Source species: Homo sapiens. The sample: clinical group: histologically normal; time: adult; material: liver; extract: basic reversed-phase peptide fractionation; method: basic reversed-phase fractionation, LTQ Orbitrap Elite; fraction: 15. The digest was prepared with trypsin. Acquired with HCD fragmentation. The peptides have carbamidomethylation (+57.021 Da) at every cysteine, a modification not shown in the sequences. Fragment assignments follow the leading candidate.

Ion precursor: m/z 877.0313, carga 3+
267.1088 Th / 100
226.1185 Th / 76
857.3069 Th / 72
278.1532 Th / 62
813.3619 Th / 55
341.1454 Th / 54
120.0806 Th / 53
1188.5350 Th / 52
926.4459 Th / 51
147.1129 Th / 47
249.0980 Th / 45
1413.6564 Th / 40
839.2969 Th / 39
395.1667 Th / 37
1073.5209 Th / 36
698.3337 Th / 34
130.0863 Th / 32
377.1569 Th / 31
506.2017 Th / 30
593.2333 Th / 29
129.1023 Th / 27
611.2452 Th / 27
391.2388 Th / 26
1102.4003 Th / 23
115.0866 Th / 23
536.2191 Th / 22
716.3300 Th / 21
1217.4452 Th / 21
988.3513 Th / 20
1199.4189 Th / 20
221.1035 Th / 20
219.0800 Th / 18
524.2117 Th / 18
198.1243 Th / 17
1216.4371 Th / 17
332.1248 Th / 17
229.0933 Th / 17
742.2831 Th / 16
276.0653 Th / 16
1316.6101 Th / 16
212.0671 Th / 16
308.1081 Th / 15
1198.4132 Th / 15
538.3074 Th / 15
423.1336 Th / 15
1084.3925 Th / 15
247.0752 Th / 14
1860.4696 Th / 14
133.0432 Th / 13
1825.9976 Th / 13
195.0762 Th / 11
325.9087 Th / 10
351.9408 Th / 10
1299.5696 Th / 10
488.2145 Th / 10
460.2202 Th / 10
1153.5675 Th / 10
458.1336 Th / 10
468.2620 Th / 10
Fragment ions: 147.1129 (y1) | 278.1532 (y2) | 391.2388 (y3) | 538.3074 (y4) | 698.3337 (y5) | 813.3619 (y6) | 926.4459 (y7) | 1073.5209 (y8) | 1188.5350 (y9) | 1316.6101 (y10) | 1413.6564 (y11) | 267.1088 (b2) | 395.1667 (b3) | 524.2117 (b4) | 611.2452 (b5) | 742.2831 (b6) | 857.3069 (b7) | 988.3513 (b8) | 1102.4003 (b9) | 1216.4371 (b10) | 129.1023 (y1-H2O) | 130.0863 (y1-NH3) | 1299.5696 (y10-NH3) | 249.0980 (b2-H2O) | 377.1569 (b3-H2O) | 506.2017 (b4-H2O) | 593.2333 (b5-H2O) | 839.2969 (b7-H2O) | 1084.3925 (b9-H2O) | 1198.4132 (b10-H2O) | 1199.4189 (b10-NH3) | 198.1243 (int. PQ-CO) | 219.0800 (int. SM) | 226.1185 (int. PQ) | 229.0933 (int. NN) | 247.0752 (int. MD) | 276.0653 (int. DC) | 308.1081 (int. CF) | 341.1454 (int. PQD) | 423.1336 (int. DCF) | 488.2145 (int. PQDF) | 536.2191 (int. FIDC) | 716.3300 (int. PQDFID) | 120.0806 (immonium F) | 133.0432 (immonium C(cam)) | 1217.4452 (b10 isotope)
Best match: EHQESMDMNNPQDFIDCFLMK (99%)
Mods: only the fixed ones | Calculated monoisotopic mass: 2628.0753 Da | Precursor error: -1.2 ppm | From protein: Cytochrome P450 2C9 (CYP2C9, P11712) | Position in protein: 250-270 | Species: Homo sapiens | Measured neutral mass: 2628.072 Da | Residues the ladder does not order: E1-H2